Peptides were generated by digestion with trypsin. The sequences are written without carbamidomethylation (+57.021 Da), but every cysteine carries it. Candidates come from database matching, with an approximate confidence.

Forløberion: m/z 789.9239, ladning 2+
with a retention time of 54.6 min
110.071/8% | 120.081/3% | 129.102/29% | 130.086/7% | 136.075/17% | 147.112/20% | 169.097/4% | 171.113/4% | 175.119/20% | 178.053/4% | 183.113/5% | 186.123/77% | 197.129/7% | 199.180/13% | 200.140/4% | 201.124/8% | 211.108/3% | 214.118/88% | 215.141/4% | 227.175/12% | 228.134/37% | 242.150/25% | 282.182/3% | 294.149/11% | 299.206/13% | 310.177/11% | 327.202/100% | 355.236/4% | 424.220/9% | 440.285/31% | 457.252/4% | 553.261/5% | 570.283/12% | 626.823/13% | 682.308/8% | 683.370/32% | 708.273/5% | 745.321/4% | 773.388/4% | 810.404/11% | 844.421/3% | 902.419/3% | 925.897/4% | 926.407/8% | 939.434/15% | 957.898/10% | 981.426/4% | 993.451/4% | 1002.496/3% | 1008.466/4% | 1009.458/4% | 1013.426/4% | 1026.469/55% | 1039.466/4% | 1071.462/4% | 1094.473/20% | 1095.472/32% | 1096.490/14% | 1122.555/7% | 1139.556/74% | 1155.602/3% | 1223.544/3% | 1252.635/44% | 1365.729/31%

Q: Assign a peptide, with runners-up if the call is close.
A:
1) NVLILSEKEENYK (very strong)

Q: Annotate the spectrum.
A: y1-H2O = 129.102 | y1-NH3 = 130.086 | Y immonium = 136.075 | y1 = 147.112 | internal LS-H2O = 183.113 | a2 = 186.123 | internal LI-CO = 199.180 | internal LS = 201.124 | b2 = 214.118 | internal LI = 227.175 | a3 = 299.206 | y2 = 310.177 | b3 = 327.202 | y3 = 424.220 | b4 = 440.285 | y4 = 553.261 | y9²⁺ = 570.283 | y10²⁺ = 626.823 | y5 = 682.308 | y11²⁺ = 683.370 | y6 = 810.404 | y7 = 939.434 | y8-H2O = 1008.466 | y8-NH3 = 1009.458 | y8 = 1026.469 | y9 = 1139.556 | y10 = 1252.635 | y11 = 1365.729

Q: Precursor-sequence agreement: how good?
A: The theoretical value, m/z 789.9223, yields a relative error of +2.0 ppm.

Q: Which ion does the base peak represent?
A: m/z 327.202 represents b3, namely the first 3 residues (NVL), charge 1+.

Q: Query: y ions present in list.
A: y1, y2, y3, y4, y5, y6, y7, y8, y9, y10 and y11.